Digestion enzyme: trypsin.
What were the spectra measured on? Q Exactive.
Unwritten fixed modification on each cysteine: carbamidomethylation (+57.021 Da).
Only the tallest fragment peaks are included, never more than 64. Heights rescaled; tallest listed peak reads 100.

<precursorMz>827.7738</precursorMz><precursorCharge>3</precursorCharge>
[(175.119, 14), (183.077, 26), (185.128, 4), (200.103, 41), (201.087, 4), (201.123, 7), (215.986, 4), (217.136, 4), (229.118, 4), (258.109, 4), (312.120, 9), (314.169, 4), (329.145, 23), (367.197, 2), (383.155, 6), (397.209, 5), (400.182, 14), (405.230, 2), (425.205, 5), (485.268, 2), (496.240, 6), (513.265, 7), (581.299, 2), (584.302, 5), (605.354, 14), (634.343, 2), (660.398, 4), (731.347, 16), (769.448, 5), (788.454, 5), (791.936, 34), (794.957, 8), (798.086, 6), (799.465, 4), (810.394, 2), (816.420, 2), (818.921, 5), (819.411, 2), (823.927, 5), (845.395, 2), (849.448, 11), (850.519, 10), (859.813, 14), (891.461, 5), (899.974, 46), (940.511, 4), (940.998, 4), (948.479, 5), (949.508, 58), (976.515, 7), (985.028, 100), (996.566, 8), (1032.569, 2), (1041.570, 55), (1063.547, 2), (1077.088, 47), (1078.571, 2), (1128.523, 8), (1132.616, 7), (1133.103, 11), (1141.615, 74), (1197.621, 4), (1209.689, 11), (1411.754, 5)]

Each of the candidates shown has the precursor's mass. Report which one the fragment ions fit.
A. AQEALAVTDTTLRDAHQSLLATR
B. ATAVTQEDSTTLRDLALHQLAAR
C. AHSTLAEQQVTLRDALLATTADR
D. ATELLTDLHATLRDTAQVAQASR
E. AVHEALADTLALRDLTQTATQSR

The peptide is AQEALAVTDTTLRDAHQSLLATR (A).

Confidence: 99%
Peak assignments:
175.119	y1
183.077	b2-NH3
185.128	int(AL)
200.103	b2
201.087	int(EA)
201.123	int(VT)
258.109	int(QE)
312.120	b3-NH3
314.169	int(EAL)
329.145	b3
383.155	b4-NH3
400.182	b4
485.268	a5
496.240	b5-NH3
513.265	b5
584.302	b6
634.343	y11++
660.398	y6
788.454	y7
791.936	y14++
849.448	y15++
891.461	y16-NH3++
899.974	y16++
940.511	y17-H2O++
940.998	y17-NH3++
949.508	y17++
976.515	y18-NH3++
985.028	y18++
996.566	y9
1032.569	y19-H2O++
1041.570	y19++
1077.088	y20++
1132.616	y21-H2O++
1133.103	y21-NH3++
1141.615	y21++